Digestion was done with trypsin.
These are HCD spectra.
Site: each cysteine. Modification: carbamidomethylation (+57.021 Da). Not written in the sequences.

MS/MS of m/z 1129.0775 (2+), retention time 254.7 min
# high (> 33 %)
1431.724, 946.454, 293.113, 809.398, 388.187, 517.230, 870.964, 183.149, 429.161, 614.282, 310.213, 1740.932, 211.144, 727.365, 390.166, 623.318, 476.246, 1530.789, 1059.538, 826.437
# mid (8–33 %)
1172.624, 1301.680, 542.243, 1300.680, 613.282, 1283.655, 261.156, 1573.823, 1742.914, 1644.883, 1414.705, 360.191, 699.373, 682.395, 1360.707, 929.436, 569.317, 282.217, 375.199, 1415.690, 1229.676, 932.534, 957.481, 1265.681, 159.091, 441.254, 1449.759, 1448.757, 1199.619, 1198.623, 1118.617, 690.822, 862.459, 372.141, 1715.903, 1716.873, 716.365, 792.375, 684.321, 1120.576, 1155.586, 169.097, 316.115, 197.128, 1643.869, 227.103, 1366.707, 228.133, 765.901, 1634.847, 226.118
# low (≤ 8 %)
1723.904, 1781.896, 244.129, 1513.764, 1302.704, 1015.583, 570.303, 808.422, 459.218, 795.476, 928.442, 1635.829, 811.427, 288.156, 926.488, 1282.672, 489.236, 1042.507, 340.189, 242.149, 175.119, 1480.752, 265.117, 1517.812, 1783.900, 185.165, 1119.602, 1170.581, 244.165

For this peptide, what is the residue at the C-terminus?
K (lysine).

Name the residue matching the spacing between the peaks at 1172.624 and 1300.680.
The residue matching the gap of 128.056 is glutamine (Q), residue mass 128.059.

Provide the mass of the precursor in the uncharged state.
2256.140 Da = 2 × (m/z − 1.00728).

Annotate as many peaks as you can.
{"y(11)": 1431.724, "y(7)": 946.454, "YE internal": 293.113, "y(6)": 809.398, "b(3)": 388.187, "b(4)": 517.230, "y(14)²⁺": 870.964, "PL-CO internal": 183.149, "b(5)": 614.282, "PLV internal": 310.213, "y(14)": 1740.932, "PL internal": 211.144, "b(6)": 727.365, "YEP internal": 390.166, "y(5)": 623.318, "y(4)": 476.246, "y(12)": 1530.789, "y(8)": 1059.538, "b(7)": 826.437, "y(9)": 1172.624, "y(10) M+1": 1301.680, "y(10)": 1300.680, "y(10)-NH3": 1283.655, "y(2)": 261.156, "y(11)-NH3": 1414.705, "a(3)": 360.191, "a(6)": 699.373, "PLVMQL internal": 682.395, "y(7)-NH3": 929.436, "y(3)": 375.199, "b(8)": 957.481, "imm W": 159.091, "PLVM internal": 441.254, "b(12) M+1": 1449.759, "b(12)": 1448.757, "b(10) M+1": 1199.619, "b(10)": 1198.623, "y(14)-NH3²⁺": 862.459, "y(11)²⁺": 716.365, "y(6)-NH3": 792.375, "precursor-NH3²⁺": 1120.576, "y(9)-NH3": 1155.586, "a(2)": 197.128, "y(13)": 1643.869, "EP internal": 227.103, "y(12)²⁺": 765.901, "b(13)": 1634.847, "y(14)-NH3": 1723.904, "b(14)": 1781.896, "y(2)-NH3": 244.129, "y(12)-NH3": 1513.764, "b(7)-H2O": 808.422, "y(4)-NH3": 459.218, "y(7)-H2O": 928.442, "y(15)-H2O²⁺": 926.488, "y(10)-H2O": 1282.672, "a(4)": 489.236, "y(8)-NH3": 1042.507, "EPL internal": 340.189, "QL internal": 242.149, "YE-CO internal": 265.117}

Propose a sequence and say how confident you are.
1) [Gln->pyro-Glu]-QLYEPLVMQLIHWFTNNK - 0.99

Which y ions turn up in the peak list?
y2, y3, y4, y5, y6, y7, y8, y9, y10, y11, y12, y13 and y14.

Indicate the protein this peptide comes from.
DNA-dependent protein kinase catalytic subunit (PRKDC, P78527), residues 982 to 999.

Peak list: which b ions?
b3, b4, b5, b6, b7, b8, b10, b12, b13 and b14.

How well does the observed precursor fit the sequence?
Error in ppm: +0.1 (calculated m/z 1129.0773).